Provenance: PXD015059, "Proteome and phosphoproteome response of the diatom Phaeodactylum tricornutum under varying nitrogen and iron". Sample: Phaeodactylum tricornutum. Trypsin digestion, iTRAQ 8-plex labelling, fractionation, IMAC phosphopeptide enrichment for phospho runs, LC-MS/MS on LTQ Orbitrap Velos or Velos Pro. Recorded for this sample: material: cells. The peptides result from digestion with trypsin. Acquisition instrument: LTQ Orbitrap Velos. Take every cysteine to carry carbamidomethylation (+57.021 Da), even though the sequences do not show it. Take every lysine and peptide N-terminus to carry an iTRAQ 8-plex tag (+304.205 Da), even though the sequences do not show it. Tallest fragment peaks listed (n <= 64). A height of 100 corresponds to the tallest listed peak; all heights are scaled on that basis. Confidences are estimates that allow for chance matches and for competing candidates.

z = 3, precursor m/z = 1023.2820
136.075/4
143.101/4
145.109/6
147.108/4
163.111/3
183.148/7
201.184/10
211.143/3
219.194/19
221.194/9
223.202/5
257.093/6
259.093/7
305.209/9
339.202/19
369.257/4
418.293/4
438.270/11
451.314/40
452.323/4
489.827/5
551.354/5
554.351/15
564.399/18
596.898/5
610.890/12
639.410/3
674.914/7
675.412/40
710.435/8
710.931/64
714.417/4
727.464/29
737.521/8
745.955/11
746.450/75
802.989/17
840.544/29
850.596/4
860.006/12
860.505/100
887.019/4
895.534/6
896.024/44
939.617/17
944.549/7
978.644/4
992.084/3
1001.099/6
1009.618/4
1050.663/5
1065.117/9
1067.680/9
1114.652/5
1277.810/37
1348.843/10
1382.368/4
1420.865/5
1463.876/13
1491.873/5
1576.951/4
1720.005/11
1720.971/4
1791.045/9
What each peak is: 451.31 y1, 564.40 y2, 727.46 y3, 840.54 y4, 939.62 y5, 1067.68 y6, 1277.81 y8, 639.41 y8++, 1348.84 y9, 1463.88 y10, 1576.95 y11, 860.01 y13++, 737.52 b1, 369.26 b1++, 850.60 b2, 978.64 b3, 489.83 b3++, 554.35 b4++, 610.89 b5++, 675.41 b6++, 1420.87 b7, 710.93 b7++, 1491.87 b8, 746.45 b8++, 802.99 b9++, 1720.01 b10, 860.51 b10++, 1791.05 b11, 896.02 b11++, 944.55 b12++, 1001.10 b13++, 1065.12 b14++, 1114.65 b15++, 710.44 y3-NH3, 1050.66 y6-NH3, 887.02 b11-H2O++, 992.08 b13-H2O++, 183.15 internal-PL-CO, 211.14 internal-PL, 339.20 internal-PLQ, 438.27 internal-PLQV, 551.35 internal-PLQVL, 714.42 internal-PLQVLY, 136.08 imm Y, 305.21 tag ion
Proposed sequence: KLQELEAALDAPLQVLYLK 0.99
Error: -7.1 ppm | Matched intensity: 86% | Backbone bonds with an ion: 18 of 18 | Taxon: Phaeodactylum tricornutum | Neutral mass: 3066.824 Da